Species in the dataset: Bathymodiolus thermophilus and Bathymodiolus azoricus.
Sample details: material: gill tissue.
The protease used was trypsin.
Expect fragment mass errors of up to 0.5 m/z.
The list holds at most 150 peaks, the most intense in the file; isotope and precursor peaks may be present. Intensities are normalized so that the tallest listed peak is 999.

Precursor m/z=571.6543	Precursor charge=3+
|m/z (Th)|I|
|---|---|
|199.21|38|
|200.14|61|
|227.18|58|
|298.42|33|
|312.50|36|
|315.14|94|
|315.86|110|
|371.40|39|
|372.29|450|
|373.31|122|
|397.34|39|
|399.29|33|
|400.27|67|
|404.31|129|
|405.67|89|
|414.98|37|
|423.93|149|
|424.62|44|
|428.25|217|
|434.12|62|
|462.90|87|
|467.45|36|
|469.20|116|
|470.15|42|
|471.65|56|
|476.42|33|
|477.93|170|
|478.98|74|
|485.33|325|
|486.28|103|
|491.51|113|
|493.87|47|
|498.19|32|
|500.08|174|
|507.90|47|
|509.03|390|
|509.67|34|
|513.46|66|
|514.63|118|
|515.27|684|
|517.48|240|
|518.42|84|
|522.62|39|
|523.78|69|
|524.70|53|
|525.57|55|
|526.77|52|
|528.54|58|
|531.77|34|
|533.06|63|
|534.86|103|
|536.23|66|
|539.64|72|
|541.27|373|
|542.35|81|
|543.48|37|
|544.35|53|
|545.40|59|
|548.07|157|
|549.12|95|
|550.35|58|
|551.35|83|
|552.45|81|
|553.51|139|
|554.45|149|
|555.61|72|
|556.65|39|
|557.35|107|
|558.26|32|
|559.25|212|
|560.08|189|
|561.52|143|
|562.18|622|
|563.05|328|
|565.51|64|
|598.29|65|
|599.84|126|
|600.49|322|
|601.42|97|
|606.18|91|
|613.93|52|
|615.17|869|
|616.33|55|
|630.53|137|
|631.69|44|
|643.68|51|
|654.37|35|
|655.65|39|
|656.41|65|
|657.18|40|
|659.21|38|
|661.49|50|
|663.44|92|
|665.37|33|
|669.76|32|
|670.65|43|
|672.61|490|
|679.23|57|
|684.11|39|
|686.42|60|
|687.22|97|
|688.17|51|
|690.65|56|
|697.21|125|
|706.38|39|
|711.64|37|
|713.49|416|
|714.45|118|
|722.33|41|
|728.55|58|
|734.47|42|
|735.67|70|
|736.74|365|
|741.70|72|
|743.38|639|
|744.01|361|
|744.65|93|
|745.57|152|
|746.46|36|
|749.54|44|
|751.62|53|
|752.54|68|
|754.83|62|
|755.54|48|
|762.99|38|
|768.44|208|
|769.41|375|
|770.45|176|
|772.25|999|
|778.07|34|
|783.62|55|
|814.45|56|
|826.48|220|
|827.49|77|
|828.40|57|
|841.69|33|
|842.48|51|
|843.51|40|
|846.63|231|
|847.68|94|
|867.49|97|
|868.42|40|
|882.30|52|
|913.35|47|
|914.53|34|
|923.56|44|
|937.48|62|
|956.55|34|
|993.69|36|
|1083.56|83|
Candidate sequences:
- AVAKDPDAVTDILTKR: firm, 99%
Modified residues: none | Formula: C74H129N21O25 | Theoretical neutral mass: 1711.9468 Da | Precursor error: -3.4 ppm | Share of listed intensity explained: 34% | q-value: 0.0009 | Precursor neutral mass: 1711.941 Da | Order not shown by the fragments: A1-V2, P6-D7, T14-R16
Identified fragments: 404.31 y3, 423.93 y7^2, 485.33 b5, 486.28 b5 13C, 491.51 y13^3, 509.03 y9^2, 515.27 y14^3, 517.48 y4, 518.42 y4 13C, 554.45 a6, 615.17 y11^2, 630.53 y5, 631.69 y5 13C, 672.61 y12^2, 736.74 y13^2, 745.57 y6, 746.46 y6 13C, 768.44 b8, 772.25 y14^2, 846.63 y7, 847.68 y7 13C, 867.49 b9, 868.42 b9 13C, 1083.56 b11